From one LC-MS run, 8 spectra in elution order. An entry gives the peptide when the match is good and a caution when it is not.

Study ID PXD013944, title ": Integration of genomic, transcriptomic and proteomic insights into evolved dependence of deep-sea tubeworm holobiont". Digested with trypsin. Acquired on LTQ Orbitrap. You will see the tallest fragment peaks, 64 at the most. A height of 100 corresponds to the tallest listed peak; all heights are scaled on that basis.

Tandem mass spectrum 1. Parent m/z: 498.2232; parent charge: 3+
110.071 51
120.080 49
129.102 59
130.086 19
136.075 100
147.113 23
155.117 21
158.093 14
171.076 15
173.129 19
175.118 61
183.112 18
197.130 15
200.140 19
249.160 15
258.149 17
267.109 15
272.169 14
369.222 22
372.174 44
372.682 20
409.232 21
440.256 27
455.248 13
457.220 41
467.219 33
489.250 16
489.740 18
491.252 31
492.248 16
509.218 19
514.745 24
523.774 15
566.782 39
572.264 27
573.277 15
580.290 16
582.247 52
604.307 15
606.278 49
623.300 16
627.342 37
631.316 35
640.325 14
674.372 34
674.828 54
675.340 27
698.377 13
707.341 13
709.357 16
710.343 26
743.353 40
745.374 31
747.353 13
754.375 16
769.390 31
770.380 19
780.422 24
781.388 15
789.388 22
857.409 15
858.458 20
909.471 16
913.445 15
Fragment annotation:
ion	m/z
imm H	110.071
y1-NH3	158.093
b2-CH4SO	171.076
y1	175.118
y7^2	372.174
y9^2	457.220
y5	491.252
y10^2	514.745
y11^2	572.264
y6	606.278
y7	743.353
y9	913.445
Candidate sequences:
* M[+15.9949]SIDDGIHDTAGSR as its M+2 isotope [high, 99%]

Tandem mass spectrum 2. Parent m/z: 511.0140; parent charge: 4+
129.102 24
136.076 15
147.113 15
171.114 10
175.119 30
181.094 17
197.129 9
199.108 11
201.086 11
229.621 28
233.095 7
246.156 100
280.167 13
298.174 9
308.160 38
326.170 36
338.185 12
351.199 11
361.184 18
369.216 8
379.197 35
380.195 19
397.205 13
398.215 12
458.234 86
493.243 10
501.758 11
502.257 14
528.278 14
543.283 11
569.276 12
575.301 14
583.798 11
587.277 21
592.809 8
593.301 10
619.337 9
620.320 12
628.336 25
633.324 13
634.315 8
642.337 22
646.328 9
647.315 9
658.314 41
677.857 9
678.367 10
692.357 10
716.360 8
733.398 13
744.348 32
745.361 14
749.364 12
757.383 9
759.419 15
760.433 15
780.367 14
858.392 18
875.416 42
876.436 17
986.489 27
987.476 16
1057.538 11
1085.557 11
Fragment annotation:
ion	m/z
internal VA	171.114
y1	175.119
y3^2	181.094
internal PT	199.108
internal AE	201.086
y4^2	229.621
y2	246.156
internal PTV-H2O	280.167
internal PTV	298.174
y3	361.184
y7^2	379.197
internal VAEP	397.205
y4	458.234
b4	528.278
b11-H2O^2	583.798
y5	587.277
b12-H2O^2	633.324
b12^2	642.337
y6	658.314
a6	716.360
b6	744.348
y7	757.383
b8	858.392
b9	986.489
Candidate sequences:
* IREETDGGKPTVVAEPDAR as its M+1 isotope [high, 99%]

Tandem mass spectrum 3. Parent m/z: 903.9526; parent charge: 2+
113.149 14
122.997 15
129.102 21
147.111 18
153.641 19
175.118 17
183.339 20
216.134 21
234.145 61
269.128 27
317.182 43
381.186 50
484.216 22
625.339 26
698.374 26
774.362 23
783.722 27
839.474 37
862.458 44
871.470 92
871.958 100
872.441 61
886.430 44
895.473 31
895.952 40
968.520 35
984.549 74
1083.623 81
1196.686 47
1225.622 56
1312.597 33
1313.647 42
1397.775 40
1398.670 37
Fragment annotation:
ion	m/z
y1	147.111
y2-H2O	216.134
y2	234.145
b2-NH3	269.128
y3	381.186
b5	625.339
b7	839.474
b8	968.520
b10	1225.622
Candidate sequences:
* ERIPETLEQESIM[+15.9949]SK as its M+1 isotope [high, 99%]

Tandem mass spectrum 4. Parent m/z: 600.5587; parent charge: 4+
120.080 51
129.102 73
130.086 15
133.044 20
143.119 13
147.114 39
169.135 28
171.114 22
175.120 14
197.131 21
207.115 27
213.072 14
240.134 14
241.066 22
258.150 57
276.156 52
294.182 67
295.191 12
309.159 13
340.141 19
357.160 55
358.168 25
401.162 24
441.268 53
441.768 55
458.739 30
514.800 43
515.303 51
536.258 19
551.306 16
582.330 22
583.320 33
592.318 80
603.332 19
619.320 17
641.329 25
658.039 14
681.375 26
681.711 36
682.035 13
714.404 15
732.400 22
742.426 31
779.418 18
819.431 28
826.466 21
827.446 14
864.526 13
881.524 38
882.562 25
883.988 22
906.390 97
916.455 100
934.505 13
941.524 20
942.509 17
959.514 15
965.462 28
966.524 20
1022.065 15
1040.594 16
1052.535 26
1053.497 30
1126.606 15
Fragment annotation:
ion	m/z
y1-H2O	129.102
y1-NH3	130.086
a1	133.044
y1	147.114
y2-H2O	258.150
y2	276.156
b3	357.160
y8^2	458.739
y8	916.455
Candidate sequences:
* C[+57.0215]PVAAIRPAM[+15.9949]VN[+0.9840]GKPSLEVDEK as its M+1 isotope [low, 60%]
* another sequence or form [low, 40%]

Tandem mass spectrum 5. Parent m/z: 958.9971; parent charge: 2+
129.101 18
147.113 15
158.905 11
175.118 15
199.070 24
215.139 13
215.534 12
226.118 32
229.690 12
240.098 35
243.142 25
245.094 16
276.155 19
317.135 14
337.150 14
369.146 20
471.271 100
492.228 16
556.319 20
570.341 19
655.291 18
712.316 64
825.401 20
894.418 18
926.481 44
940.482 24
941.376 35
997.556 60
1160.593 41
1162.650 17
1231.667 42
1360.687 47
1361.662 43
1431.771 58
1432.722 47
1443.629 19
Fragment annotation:
ion	m/z
y1	175.118
a2	215.139
y4	471.271
b5	556.319
y5	570.341
y9	997.556
y10	1160.593
y11	1231.667
y12	1360.687
Candidate sequences:
* LENKAEAYANEIVPQAR as its M+1 isotope [fairly high, 90%]

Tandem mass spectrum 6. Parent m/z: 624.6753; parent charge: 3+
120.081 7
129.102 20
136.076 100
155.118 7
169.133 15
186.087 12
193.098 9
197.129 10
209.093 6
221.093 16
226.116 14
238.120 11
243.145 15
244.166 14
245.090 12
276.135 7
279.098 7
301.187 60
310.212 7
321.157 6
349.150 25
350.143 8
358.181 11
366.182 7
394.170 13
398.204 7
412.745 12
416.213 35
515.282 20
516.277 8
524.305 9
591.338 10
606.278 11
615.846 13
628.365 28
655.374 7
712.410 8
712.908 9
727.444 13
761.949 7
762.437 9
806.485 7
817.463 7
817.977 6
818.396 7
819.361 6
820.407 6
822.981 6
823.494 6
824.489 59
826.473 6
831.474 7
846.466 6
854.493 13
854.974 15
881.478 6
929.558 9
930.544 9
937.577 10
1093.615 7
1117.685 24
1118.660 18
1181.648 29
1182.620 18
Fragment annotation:
ion	m/z
y1-H2O	129.102
imm Y	136.076
internal PV-CO	169.133
internal GQ	186.087
a2	193.098
internal PV	197.129
b2	221.093
internal NK	243.145
y2	244.166
y3	301.187
internal LPV	310.212
a3	321.157
b3	349.150
internal PM[+15.9949]L	358.181
y4-H2O	398.204
y8^2	412.745
y4	416.213
y5	515.282
internal PVIVN[+0.9840]	524.305
y11^2	591.338
y6	628.365
y12^2	655.374
y13^2	712.410
y13^2+i	712.908
y7	727.444
y14^2	761.949
y15-NH3^2	817.463
y8	824.489
y16^2	854.493
y9	937.577
y11	1181.648
Candidate sequences:
* YGQVNKPM[+15.9949]LPVIVN[+0.9840]GPK as its M+1 isotope [very low, 30%]
* another sequence or form [medium, 70%]

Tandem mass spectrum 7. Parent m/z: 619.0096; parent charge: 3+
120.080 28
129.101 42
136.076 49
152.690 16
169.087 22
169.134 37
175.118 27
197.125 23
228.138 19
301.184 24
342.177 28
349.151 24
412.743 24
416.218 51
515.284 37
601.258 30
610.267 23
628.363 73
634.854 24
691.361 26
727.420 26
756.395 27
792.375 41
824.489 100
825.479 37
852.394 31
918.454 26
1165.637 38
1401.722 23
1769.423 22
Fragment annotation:
ion	m/z
y1-H2O	129.101
imm Y	136.076
y3	301.184
internal QVN	342.177
b3	349.151
y8^2	412.743
y4	416.218
y5	515.284
y6	628.363
y8	824.489
b8	918.454
Candidate sequences:
* YGQVNKPMLPVIVN[+0.9840]GPK [fairly high, 90%]

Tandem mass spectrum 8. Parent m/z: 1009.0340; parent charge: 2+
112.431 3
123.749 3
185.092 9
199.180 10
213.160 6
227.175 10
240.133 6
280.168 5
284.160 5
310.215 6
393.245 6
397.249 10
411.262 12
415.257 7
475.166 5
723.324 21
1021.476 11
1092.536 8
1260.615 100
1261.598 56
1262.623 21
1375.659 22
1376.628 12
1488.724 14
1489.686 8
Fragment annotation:
ion	m/z
a2	199.180
internal VI	213.160
b2	227.175
internal PAA	240.133
b3-H2O	310.215
b4-H2O	411.262
internal LTTV	415.257
y5	723.324
y9	1092.536
y11	1260.615
y13	1488.724
Candidate sequences:
* ILTTVIDPAAGLQPYQC[+57.0215]R as its M+1 isotope [fairly high, 90%]